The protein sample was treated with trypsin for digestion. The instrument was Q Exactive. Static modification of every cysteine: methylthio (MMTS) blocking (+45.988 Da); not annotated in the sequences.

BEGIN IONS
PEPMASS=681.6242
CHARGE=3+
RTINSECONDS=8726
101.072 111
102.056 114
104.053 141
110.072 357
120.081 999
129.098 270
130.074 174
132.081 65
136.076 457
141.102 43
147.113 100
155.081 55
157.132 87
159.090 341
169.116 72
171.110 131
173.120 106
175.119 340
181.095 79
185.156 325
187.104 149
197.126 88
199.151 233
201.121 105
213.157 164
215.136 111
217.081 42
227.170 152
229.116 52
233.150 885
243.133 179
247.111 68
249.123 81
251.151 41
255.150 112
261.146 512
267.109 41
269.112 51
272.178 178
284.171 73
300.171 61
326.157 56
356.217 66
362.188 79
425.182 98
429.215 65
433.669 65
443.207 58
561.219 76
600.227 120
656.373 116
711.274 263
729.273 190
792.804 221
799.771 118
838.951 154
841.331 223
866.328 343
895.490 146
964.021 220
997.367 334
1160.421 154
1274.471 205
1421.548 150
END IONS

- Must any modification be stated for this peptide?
  No.

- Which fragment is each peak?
  175.12 [y1 +R], 600.23 [y4 +CFE], 729.27 [y5 +E], 866.33 [y6 +H], 433.67 [y6^2], 997.37 [y7 +M], 1160.42 [y8 +Y], 1274.47 [y9 +N], 1421.55 [y10 +F], 711.27 [y10^2], 792.80 [y11^2 +Y], 841.33 [y12^2 +P], 249.12 [FT internal], 267.11 [HE internal], 425.18 [YFN internal], 102.06 [imm(E)], 104.05 [imm(M)], 110.07 [imm(H)], 120.08 [imm(F)], 136.08 [imm(Y)]

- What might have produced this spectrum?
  {"IFTPYFNYMHECFER": "98%"}